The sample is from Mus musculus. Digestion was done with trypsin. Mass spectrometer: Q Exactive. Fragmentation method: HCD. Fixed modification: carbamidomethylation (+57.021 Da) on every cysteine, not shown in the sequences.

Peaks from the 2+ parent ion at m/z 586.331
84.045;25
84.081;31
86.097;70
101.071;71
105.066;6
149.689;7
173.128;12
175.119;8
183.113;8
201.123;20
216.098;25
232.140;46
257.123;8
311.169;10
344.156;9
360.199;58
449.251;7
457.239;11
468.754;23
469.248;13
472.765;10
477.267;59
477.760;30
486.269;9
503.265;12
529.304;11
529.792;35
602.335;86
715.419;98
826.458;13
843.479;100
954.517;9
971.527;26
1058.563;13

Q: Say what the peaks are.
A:
ion	m/z
y1 +R	175.119
y2 +G	232.140
y3 +Q	360.199
y4 +K(+114.04)	602.335
y5 +L	715.419
y6 +Q	843.479
y7 +Q	971.527
y7 2+	486.269
y8 +S	1058.563
y8 2+	529.792
b2 +LS	201.123
b4 +QQ	457.239
y6-NH3	826.458
y7-NH3	954.517
y7-NH3 2+	477.760
b2-H2O	183.113
b3-H2O	311.169
a2	173.128
int(SQ)	216.098
int(QQ)	257.123
int(SQQ)	344.156
immonium Q-NH3	84.045
immonium L/I	86.097
immonium Q	101.071

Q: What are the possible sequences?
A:
  LSQQLK(+114.04)QGR	very strong

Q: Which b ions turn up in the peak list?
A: b2 and b4.